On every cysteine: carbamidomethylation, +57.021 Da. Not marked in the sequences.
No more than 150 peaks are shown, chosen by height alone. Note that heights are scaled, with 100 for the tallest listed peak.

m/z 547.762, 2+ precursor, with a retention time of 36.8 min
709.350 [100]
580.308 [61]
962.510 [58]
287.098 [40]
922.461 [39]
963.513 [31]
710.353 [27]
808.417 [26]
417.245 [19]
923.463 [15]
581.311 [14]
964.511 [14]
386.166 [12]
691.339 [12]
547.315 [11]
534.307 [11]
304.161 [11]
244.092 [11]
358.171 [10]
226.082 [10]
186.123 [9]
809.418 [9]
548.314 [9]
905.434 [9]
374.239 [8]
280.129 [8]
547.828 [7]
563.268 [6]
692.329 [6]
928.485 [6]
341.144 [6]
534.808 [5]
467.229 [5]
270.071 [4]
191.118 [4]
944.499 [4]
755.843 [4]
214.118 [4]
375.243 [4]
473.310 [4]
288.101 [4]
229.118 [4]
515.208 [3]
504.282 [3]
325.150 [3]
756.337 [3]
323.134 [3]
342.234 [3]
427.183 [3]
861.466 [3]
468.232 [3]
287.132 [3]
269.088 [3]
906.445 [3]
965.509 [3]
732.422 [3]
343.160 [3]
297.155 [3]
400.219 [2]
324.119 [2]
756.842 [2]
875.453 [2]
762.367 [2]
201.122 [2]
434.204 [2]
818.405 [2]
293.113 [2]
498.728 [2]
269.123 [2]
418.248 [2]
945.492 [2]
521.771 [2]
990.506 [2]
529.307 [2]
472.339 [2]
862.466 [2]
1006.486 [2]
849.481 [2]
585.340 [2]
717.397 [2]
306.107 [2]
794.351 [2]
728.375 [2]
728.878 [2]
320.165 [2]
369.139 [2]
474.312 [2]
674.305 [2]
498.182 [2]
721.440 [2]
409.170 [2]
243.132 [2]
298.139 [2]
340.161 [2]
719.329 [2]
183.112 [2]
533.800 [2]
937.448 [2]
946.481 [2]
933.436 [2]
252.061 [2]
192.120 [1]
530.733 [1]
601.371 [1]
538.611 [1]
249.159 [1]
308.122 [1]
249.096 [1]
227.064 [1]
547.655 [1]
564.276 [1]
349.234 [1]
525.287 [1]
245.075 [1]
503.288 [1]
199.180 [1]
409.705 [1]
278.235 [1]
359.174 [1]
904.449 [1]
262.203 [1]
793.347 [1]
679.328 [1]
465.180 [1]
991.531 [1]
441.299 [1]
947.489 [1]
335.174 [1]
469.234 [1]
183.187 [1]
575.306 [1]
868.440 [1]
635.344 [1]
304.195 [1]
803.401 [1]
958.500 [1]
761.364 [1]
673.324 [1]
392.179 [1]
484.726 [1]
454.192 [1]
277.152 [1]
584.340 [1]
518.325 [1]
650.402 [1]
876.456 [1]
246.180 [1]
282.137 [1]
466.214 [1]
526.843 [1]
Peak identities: 304.161 -> y2 | 417.245 -> y3 | 580.308 -> y4 | 709.350 -> y5 | 808.417 -> y6 | 922.461 -> y7 | 287.098 -> b2 | 386.166 -> b3 | 515.208 -> b4 | 287.132 -> y2-NH3 | 400.219 -> y3-NH3 | 691.339 -> y5-H2O | 692.329 -> y5-NH3 | 904.449 -> y7-H2O | 905.434 -> y7-NH3 | 269.088 -> b2-H2O | 270.071 -> b2-NH3 | 369.139 -> b3-NH3 | 498.182 -> b4-NH3 | 358.171 -> a3 | 186.123 -> int NV-CO | 201.122 -> int VE-CO | 214.118 -> int NV | 229.118 -> int VE | 243.132 -> int IE | 249.159 -> int YI-CO | 277.152 -> int YI | 293.113 -> int EY | 325.150 -> int NVE-H2O | 343.160 -> int NVE | 392.179 -> int VEY | 288.101 -> b2 M+1 | 359.174 -> a3 M+1 | 418.248 -> y3 M+1 | 581.311 -> y4 M+1 | 710.353 -> y5 M+1 | 809.418 -> y6 M+1 | 906.445 -> y7-NH3 M+1 | 923.463 -> y7 M+1
Putative peptide: (+43.01)-ENVEYIER
Posterior probability: 99%
Chemical formula: C46H71N13O18; Intensity explained: 57%; Bonds covered: 6 of 7; Organism: Homo sapiens

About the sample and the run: Taxon: Homo sapiens. Conditions of this sample: strain: BT-474; material: cultured breast cancer cells; extract: full proteome, hydrophilic strong anion exchange fractionation; fraction: 17. Protein cleavage by trypsin. Precursor fragmentation: HCD.